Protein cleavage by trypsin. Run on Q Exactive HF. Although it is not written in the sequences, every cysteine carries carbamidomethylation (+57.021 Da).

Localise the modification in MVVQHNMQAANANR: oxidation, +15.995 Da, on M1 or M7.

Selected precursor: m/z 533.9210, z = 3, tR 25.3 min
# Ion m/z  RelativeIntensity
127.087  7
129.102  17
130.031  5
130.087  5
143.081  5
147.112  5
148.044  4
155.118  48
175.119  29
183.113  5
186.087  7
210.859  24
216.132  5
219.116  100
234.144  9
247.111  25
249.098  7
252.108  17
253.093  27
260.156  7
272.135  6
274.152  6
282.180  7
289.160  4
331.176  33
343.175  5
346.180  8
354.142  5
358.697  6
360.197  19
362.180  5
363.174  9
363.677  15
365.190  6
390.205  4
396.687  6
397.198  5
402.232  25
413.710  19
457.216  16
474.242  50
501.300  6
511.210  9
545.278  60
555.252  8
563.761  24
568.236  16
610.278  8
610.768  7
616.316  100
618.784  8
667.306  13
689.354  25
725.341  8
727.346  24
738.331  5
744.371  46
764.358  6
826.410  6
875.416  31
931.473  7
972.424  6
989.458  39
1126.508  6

It is on M1, making the peptide M(ox)VVQHNMQAANANR. The observation of b2 at 247.111, y8 at 875.416 and y9 at 989.458 is consistent with M1 and inconsistent with M7.

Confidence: near certain
Fragment annotation: 175.119 = y1, 289.160 = y2, 360.197 = y3, 545.278 = y5, 616.316 = y6, 744.371 = y7, 875.416 = y8, 989.458 = y9, 247.111 = b2, 346.180 = b3, 474.242 = b4, 725.341 = b6, 363.174 = b6++, 1126.508 = b10, 563.761 = b10++, 272.135 = y2-NH3, 343.175 = y3-NH3, 727.346 = y7-NH3, 972.424 = y9-NH3, 183.113 = b2-CH4SO, 282.180 = b3-CH4SO, 457.216 = b4-NH3, 555.252 = b10-NH3++, 219.116 = a2, 143.081 = AA internal, 186.087 = AN internal, 252.108 = HN internal, 365.190 = VQH internal, 511.210 = QHNM internal